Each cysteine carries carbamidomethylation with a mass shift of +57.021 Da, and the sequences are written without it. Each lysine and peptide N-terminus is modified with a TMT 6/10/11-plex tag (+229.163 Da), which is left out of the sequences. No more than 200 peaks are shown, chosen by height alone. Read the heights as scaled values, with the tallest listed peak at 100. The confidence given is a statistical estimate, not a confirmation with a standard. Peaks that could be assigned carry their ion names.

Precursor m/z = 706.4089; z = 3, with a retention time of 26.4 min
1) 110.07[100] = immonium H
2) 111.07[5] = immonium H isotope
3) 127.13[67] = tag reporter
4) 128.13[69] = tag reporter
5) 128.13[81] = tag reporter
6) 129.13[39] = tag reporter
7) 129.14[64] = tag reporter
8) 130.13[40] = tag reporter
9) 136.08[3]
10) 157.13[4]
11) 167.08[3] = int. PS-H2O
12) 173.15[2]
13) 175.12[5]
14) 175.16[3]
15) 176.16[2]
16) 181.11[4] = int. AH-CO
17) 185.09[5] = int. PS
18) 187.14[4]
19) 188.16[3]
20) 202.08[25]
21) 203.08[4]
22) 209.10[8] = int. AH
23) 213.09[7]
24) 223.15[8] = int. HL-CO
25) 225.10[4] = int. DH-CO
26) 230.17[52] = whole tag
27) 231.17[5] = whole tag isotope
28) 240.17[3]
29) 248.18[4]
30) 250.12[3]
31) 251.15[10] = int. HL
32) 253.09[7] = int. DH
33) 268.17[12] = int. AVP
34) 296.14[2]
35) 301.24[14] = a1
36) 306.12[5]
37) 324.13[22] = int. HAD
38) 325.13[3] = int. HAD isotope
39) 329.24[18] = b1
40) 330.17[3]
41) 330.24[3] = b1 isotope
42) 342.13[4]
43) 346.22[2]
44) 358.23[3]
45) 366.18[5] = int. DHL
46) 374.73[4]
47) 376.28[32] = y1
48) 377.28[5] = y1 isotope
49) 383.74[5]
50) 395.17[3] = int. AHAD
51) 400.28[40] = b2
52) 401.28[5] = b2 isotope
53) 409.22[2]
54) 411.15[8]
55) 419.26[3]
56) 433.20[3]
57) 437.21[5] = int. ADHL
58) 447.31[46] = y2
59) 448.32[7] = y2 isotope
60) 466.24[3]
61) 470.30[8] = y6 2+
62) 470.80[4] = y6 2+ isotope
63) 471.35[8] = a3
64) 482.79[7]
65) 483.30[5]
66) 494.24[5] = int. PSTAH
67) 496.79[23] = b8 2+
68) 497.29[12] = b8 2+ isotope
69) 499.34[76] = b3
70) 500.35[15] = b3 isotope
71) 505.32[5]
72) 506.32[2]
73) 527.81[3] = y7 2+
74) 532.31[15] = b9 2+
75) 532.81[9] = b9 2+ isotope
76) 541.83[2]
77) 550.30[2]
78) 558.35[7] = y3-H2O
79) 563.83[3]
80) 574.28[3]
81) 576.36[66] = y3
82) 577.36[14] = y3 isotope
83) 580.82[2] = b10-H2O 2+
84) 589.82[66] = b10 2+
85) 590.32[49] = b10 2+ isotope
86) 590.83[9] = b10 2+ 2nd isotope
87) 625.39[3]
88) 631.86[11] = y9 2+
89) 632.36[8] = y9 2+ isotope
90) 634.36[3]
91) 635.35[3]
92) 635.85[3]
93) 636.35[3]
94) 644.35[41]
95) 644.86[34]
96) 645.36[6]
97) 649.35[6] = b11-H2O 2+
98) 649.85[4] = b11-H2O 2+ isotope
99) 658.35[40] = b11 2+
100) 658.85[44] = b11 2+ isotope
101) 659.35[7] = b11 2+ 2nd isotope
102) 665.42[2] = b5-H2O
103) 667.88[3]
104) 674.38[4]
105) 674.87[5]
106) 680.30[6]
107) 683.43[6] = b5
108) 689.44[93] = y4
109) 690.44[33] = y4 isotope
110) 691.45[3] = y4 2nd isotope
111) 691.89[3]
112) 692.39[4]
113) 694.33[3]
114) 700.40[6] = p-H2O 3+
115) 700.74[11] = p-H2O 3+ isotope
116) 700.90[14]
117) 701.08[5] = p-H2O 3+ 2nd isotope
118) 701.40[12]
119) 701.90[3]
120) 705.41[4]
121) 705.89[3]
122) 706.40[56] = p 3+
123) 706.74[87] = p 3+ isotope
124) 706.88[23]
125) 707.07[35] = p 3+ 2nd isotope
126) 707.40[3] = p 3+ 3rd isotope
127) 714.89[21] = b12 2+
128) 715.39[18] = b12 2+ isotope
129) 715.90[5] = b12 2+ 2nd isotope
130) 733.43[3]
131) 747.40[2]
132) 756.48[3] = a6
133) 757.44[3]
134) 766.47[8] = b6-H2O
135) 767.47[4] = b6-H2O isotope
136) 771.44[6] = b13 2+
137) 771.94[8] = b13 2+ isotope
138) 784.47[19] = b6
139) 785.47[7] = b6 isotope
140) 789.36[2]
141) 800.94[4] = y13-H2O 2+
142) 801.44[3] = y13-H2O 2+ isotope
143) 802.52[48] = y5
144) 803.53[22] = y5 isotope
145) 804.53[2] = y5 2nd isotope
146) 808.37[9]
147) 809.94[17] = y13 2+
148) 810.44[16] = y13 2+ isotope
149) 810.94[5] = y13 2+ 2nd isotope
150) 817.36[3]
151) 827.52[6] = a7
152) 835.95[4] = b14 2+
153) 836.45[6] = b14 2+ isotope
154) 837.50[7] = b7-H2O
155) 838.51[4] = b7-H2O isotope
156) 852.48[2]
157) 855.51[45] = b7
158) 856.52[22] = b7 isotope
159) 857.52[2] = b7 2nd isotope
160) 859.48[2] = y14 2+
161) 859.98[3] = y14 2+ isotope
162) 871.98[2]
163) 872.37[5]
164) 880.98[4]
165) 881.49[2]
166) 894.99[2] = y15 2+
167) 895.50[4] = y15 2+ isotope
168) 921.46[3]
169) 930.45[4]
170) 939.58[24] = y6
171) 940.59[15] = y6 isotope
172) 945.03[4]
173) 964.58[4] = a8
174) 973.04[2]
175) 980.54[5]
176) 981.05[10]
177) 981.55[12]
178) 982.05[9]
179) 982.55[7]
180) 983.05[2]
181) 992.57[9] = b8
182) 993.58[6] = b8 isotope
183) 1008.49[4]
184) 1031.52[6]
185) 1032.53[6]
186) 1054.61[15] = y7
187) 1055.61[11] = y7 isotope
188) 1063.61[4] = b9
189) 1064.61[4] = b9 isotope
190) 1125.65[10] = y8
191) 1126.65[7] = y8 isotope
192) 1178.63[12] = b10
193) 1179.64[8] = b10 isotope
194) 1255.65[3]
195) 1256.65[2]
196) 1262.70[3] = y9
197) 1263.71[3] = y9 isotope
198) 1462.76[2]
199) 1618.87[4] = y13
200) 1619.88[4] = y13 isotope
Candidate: VAVPSTAHADHLIQ(+0.98)AK [very high, 99%]
Modifications: deamidation on Q14
Elemental formula: C89[13C]8H159N23[15N]2O27
Calculated mass: 2116.2046 Da
Share of listed intensity explained: 82%
Bond coverage: 14 of 15
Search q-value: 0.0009
Order not shown by the fragments: P4-S5

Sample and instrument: Sample: Chryseobacterium sp. P567. Sample conditions: strain: WX1; material: cells; time: 24 h; medium: doxycycline degradation medium. The enzyme used for digestion was trypsin. Measured on Orbitrap Exploris 480 (HCD).